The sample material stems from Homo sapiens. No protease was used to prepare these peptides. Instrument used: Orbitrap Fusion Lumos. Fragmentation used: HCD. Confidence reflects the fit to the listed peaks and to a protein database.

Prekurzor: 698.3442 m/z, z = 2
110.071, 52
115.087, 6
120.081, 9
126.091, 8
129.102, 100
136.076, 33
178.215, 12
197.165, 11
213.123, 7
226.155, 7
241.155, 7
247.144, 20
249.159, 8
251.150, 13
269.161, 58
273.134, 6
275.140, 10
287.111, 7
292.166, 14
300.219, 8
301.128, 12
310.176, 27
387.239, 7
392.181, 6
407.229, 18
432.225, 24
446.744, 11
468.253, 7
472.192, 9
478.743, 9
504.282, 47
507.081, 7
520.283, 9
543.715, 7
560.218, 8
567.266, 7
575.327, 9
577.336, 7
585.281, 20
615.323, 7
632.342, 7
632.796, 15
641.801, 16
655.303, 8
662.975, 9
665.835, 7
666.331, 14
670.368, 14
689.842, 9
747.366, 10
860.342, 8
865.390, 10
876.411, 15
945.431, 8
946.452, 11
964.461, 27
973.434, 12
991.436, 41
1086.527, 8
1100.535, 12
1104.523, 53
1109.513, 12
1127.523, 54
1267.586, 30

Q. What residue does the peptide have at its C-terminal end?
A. Residue: leucine or isoleucine (L/I).

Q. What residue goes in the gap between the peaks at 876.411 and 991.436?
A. Gap: 115.025 | Match: aspartate (D) | Residue mass: 115.027

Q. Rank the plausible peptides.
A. KYLDEDTVYHL (firm)

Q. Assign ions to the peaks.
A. 110.07 H immonium, 136.08 Y immonium, 251.15 y2-H2O, 269.16 y2, 273.13 YH-CO internal, 275.14 b2-NH3, 292.17 b2, 301.13 YH internal, 387.24 b3-H2O, 392.18 YLD internal, 432.23 y3, 520.28 b4, 632.34 y5, 632.80 b10^2+, 747.37 y6, 865.39 b7, 876.41 y7, 946.45 b8-H2O, 964.46 b8, 973.43 y8-H2O, 991.44 y8, 1104.52 y9, 1109.51 b9-H2O, 1127.52 b9, 1267.59 y10

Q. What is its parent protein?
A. S-adenosylmethionine synthase isoform type-1 (MAT1A, Q00266), residues 234 to 244.

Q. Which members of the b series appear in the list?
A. b2, b4, b7, b8, b9 and b10.

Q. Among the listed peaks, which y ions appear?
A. y2, y3, y5, y6, y7, y8, y9 and y10.

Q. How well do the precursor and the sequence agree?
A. A theoretical m/z of 698.3432 puts the error at +1.5 ppm.